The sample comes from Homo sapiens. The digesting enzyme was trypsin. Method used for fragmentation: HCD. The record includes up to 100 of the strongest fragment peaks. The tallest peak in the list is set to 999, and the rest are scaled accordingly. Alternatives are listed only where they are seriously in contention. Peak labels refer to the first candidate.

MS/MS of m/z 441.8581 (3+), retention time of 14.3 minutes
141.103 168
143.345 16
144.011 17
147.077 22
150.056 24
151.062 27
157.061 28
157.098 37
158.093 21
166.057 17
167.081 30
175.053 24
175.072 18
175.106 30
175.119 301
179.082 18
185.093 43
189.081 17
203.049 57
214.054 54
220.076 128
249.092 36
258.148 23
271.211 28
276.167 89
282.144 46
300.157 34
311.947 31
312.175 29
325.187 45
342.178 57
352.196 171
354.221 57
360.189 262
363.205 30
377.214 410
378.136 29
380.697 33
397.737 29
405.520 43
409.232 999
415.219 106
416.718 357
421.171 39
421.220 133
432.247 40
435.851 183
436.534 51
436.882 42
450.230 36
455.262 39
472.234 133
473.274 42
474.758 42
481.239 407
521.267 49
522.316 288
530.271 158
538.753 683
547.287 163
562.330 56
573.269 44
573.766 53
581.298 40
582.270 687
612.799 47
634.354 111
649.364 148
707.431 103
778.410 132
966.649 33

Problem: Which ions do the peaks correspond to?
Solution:
m/z 157.098: PS-CO internal
m/z 158.093: y1-NH3
m/z 167.081: PS-H2O internal
m/z 175.119: y1
m/z 185.093: PS internal
m/z 220.076: a2
m/z 352.196: y6++
m/z 416.718: y7++
m/z 435.851: precursor-H2O+++
m/z 450.230: y4
m/z 472.234: y8-H2O++
m/z 481.239: y8++
m/z 538.753: y9++
m/z 547.287: y5
m/z 573.269: y10-H2O++
m/z 573.766: y10-H2O++ isotope
m/z 582.270: y10++

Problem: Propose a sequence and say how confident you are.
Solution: C[+57.0215]SDEERPSTSR 0.99

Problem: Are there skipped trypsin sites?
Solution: No site was missed.